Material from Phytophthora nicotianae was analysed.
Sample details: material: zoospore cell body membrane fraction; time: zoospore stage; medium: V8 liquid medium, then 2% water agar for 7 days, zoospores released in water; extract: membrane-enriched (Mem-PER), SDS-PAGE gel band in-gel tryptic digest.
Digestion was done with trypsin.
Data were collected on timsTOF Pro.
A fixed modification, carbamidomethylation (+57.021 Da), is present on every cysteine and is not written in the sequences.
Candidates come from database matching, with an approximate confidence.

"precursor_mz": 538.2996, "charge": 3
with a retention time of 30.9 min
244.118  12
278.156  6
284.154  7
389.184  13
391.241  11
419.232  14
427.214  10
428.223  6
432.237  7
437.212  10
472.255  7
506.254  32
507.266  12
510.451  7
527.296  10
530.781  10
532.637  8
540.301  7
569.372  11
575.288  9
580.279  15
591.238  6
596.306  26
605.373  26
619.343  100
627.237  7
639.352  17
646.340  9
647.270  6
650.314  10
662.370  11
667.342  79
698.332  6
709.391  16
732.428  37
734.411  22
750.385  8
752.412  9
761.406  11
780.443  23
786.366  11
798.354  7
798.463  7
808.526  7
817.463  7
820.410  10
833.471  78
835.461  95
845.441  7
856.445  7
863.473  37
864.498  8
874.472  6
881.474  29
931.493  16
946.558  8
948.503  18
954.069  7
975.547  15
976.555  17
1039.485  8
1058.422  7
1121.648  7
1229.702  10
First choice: PVAQEAALTIISSANK (confidence 90%)
PTMs: none; Molecular formula: C70H121N19O24; Calculated monoisotopic mass: 1611.8832 Da; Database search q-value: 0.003; Stretches of unproven order: P1-A6, S13-K16
Identified fragments:
- 619.343: y6
- 667.342: b7
- 833.471: y8
- 732.428: y7
- 863.473: b9-H2O
- 506.254: y5
- 881.474: b9
- 596.306: b6
- 976.555: b10-H2O
- 419.232: y4
- 650.314: b7-NH3
- 946.558: y9